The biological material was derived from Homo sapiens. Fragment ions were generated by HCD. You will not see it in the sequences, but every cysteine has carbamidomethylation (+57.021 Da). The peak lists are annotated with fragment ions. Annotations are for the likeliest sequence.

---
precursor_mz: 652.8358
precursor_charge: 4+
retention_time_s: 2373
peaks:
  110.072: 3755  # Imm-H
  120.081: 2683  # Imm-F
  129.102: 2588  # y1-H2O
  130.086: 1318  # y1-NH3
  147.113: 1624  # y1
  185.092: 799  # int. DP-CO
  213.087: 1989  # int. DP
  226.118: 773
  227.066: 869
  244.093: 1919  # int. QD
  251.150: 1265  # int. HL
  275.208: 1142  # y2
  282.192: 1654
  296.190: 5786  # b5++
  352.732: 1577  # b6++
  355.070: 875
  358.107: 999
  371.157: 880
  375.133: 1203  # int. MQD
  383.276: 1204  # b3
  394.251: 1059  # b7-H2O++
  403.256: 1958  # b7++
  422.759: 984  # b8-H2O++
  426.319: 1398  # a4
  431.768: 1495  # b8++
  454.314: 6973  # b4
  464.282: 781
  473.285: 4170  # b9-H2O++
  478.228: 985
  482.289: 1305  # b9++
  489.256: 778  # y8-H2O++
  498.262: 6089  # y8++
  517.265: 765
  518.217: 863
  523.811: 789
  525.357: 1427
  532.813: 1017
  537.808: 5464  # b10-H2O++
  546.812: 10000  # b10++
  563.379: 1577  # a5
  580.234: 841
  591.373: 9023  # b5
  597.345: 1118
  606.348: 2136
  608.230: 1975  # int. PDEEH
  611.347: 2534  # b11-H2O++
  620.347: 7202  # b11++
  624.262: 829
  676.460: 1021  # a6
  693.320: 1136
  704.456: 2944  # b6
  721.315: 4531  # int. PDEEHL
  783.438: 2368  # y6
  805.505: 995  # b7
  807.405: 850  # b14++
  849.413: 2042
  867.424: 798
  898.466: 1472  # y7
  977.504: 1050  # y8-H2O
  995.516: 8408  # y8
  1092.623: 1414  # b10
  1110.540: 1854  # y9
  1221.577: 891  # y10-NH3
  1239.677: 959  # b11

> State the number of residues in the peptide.
Its length is 22 residues.

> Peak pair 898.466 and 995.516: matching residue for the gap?
Observed 97.050, residue mass 97.053, matched to proline (P).

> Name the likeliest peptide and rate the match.
RILAHLTGTEFMQDPDEEHLKK
Confidence: 0.99

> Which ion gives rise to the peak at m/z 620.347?
Ion b11++ is the peak at m/z 620.347: the first 11 residues (RILAHLTGTEF), charge 2+.

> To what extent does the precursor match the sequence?
Error +1.0 ppm vs. calculated m/z 652.8352.

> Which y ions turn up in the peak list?
y1, y2, y6, y7, y8 and y9.

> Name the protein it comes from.
PDZ and LIM domain protein 7 (PDLIM7, Q9NR12), residues 168 to 189.